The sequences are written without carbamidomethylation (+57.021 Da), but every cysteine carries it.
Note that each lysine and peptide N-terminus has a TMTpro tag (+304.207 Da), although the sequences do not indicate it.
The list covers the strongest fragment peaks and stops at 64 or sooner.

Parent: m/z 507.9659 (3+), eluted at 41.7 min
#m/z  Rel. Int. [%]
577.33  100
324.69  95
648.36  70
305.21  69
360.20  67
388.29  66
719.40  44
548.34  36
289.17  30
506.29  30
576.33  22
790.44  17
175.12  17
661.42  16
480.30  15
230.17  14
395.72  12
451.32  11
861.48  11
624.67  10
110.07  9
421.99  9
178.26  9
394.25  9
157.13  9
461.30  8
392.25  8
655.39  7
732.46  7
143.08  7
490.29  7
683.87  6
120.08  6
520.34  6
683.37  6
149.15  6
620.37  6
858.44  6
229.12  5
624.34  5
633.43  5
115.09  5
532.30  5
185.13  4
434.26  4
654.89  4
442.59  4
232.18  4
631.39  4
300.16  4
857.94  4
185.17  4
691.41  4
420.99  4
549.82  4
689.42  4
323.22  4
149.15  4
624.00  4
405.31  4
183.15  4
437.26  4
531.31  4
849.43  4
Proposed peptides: {"SNAAAAALD[-18.0106]K": "good"}
Mods: dehydration on D9
Intensity explained: 44%
Cleavages seen: 9 of 9
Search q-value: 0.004
Order taken from the database: none
Matched peaks:
  305.21 tag ion
  392.25 b(1)
  451.32 y(1)
  506.29 b(2)
  531.31 y(2)-NH3
  548.34 y(2)
  577.33 b(3)
  620.37 a(4)
  648.36 b(4)
  661.42 y(3)
  691.41 a(5)
  719.40 b(5)
  732.46 y(4)
  790.44 b(6)
  861.48 b(7)

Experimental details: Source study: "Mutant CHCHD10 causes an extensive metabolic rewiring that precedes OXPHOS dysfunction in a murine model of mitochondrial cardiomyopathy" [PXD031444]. Source organism: Mus musculus. Digestion enzyme: trypsin. Tandem mass spectra were obtained on Orbitrap Fusion Lumos by means of HCD fragmentation.